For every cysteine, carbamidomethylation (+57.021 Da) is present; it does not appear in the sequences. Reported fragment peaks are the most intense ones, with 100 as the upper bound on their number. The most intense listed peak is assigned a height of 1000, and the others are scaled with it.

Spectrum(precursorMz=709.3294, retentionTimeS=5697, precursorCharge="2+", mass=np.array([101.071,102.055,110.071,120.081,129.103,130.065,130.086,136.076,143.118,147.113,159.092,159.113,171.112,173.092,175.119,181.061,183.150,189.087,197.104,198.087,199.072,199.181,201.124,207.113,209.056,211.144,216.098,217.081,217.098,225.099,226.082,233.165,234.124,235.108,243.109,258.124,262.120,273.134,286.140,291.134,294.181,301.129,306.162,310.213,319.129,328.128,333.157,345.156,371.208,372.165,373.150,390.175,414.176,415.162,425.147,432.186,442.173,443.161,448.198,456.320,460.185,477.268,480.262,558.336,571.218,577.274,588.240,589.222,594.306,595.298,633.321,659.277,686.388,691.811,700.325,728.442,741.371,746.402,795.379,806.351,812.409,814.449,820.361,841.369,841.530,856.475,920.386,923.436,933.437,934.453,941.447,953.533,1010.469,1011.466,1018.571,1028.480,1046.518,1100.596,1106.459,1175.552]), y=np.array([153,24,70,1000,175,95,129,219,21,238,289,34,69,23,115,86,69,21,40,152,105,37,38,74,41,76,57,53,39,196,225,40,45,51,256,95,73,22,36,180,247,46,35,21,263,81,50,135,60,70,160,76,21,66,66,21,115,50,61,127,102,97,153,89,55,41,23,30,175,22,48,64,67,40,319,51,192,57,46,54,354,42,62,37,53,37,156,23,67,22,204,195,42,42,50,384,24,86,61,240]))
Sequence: QNFSEAFNWFK (99%)
Mods: none
Error: -1.4 ppm
Matched intensity: 63%
Cleavages seen: 9 of 10
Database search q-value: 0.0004
Peak identities:
ion	m/z
a1	101.071
immonium E	102.055
immonium F	120.081
y1-H2O	129.103
y1-NH3	130.086
y1	147.113
immonium W	159.092
internal-SE-CO	189.087
internal-SE-H2O	199.072
internal-FS-CO	207.113
internal-SE	217.081
internal-FS-H2O	217.098
b2-H2O	225.099
b2-NH3	226.082
internal-NF-CO	234.124
internal-FS	235.108
b2	243.109
internal-NF	262.120
internal-NW-CO	273.134
y2	294.181
internal-NW	301.129
internal-AFN	333.157
b3-H2O	372.165
b3-NH3	373.150
b3	390.175
internal-FNW	448.198
b4-NH3	460.185
y3	480.262
y4-NH3	577.274
b5-H2O	588.240
b5-NH3	589.222
y4	594.306
b6-H2O	659.277
prec-H2O++	700.325
y5	741.371
y6-NH3	795.379
b7-H2O	806.351
y6	812.409
b8-H2O	920.386
y7-H2O	923.436
y7	941.447
y8-H2O	1010.469
y8-NH3	1011.466
y8	1028.480
b9-H2O	1106.459
y9	1175.552

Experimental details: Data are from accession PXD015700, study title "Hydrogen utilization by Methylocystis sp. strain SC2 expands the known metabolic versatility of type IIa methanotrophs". Source organism: Methylocystis hydrogenophila. Sample conditions: strain: SC2; material: cells. The protein sample was treated with trypsin for digestion. The instrument used was Q Exactive.